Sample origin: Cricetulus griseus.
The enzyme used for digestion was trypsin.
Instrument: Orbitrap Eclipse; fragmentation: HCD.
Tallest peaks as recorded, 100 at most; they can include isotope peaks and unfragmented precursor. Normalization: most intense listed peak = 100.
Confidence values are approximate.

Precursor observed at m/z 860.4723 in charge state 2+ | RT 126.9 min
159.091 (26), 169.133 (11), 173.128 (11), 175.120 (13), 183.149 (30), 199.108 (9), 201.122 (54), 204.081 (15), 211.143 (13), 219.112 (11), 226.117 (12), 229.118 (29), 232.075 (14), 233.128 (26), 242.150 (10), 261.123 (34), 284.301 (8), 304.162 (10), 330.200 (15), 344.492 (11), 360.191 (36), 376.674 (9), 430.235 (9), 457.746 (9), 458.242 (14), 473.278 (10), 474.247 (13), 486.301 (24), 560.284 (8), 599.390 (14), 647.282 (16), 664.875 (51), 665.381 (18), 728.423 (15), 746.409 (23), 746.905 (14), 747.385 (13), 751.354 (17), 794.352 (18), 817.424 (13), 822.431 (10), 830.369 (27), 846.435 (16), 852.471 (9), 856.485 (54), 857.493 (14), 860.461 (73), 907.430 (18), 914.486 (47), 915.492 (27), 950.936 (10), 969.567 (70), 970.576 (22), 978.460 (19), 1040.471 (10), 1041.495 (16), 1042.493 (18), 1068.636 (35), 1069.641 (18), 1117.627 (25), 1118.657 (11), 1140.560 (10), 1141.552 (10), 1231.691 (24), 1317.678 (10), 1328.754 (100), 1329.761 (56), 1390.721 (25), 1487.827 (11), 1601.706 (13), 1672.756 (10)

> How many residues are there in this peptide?
Residue count: 14.

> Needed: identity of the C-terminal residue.
Leucine or isoleucine, L/I.

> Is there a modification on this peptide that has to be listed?
Nope.

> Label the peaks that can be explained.
199.108 [internal PT], 201.122 [a2], 229.118 [b2], 233.128 [internal YP-28], 242.150 [internal IQ], 261.123 [internal YP], 330.200 [y3], 360.191 [internal PYV], 486.301 [y4], 599.390 [y5], 664.875 [y11^2], 665.381 [y11^2 iso1], 728.423 [y6], 746.409 [y12^2], 746.905 [y12^2 iso1], 751.354 [b6], 846.435 [b7-18], 856.485 [y7], 857.493 [y7 iso1], 860.461 [precursor^2], 969.567 [y8], 970.576 [y8 iso1], 1068.636 [y9], 1069.641 [y9 iso1], 1231.691 [y10], 1328.754 [y11], 1329.761 [y11 iso1], 1390.721 [b11]

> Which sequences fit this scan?
DIYPYVIQELRPTL [highly likely]

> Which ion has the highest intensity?
The identity of the m/z 1328.754 peak is y11: the last 11 residues (PYVIQELRPTL), charge 1+.

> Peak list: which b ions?
b2, b6 and b11.